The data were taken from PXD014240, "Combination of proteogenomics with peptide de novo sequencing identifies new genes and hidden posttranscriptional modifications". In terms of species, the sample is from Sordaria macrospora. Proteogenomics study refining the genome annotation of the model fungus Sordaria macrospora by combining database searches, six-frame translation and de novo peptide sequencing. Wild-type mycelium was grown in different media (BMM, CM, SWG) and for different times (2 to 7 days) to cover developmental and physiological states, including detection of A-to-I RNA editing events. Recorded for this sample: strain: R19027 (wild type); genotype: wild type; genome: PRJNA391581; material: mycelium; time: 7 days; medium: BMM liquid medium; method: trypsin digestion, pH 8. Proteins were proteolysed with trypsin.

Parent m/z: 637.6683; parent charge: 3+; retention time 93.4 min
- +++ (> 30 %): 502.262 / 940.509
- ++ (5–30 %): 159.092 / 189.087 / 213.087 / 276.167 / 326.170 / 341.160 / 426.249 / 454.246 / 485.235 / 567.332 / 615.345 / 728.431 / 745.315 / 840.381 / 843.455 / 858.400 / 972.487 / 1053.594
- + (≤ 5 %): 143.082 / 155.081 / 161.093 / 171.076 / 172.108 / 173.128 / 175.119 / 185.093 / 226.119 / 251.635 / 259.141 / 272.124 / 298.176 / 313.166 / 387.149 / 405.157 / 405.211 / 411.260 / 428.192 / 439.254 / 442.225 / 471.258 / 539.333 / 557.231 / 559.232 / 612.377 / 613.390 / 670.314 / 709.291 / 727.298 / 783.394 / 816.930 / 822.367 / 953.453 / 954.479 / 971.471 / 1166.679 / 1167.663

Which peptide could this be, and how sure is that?
STTDPGWILPDILPETR
Posterior probability: 99%

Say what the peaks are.
175.119 y1 | 276.167 y2 | 405.211 y3 | 502.262 y4 | 251.635 y4^2 | 615.345 y5 | 728.431 y6 | 843.455 y7 | 940.509 y8 | 1053.594 y9 | 1166.679 y10 | 189.087 b2 | 405.157 b4 | 559.232 b6 | 745.315 b7 | 858.400 b8 | 971.471 b9 | 259.141 y2-NH3 | 485.235 y4-NH3 | 171.076 b2-H2O | 272.124 b3-H2O | 387.149 b4-H2O | 727.298 b7-H2O | 840.381 b8-H2O | 161.093 a2 | 155.081 int PG | 185.093 int DP-CO | 213.087 int DP | 326.170 int LPD | 341.160 int PGW | 439.254 int ILPD | 454.246 int PGWI | 567.332 int PGWIL | 159.092 imm(W)

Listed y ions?
y1, y2, y3, y4, y5, y6, y7, y8, y9 and y10.

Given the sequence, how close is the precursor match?
Error +2.4 ppm vs. calculated m/z 637.6668.